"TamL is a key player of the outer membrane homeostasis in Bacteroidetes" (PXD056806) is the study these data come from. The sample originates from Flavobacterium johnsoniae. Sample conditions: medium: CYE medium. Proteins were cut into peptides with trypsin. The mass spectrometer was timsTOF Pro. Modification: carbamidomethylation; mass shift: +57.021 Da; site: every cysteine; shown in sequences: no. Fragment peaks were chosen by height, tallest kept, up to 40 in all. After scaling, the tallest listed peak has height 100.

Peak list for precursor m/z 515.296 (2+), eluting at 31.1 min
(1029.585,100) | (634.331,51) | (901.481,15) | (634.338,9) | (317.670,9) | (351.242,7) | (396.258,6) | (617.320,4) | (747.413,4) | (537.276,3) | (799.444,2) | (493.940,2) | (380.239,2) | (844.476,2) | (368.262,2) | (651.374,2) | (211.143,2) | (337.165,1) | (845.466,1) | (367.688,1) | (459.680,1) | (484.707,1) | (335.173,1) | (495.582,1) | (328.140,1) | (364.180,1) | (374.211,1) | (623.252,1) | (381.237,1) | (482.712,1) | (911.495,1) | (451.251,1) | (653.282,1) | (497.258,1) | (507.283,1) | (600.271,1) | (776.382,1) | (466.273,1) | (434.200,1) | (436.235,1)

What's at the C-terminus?
The residue is arginine (R).

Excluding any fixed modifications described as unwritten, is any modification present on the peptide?
The answer is no.

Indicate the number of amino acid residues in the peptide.
It contains 10 residues.

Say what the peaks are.
mz,ion
1029.59,parent
634.33,y6
901.48,y9
317.67,y6^2+
396.26,b4
747.41,y7
537.28,y5
844.48,y8
651.37,b7
374.21,y7^2+
451.25,y9^2+
436.24,y4

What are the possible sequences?
KGPIPTGFGR
Certainty: 0.99

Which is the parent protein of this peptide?
ATP synthase subunit a (atpB, A0A1J7CS62), residues 186 to 195.

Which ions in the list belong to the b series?
b4 and b7.

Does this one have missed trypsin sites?
No cut occurred after K1, so the count is 1.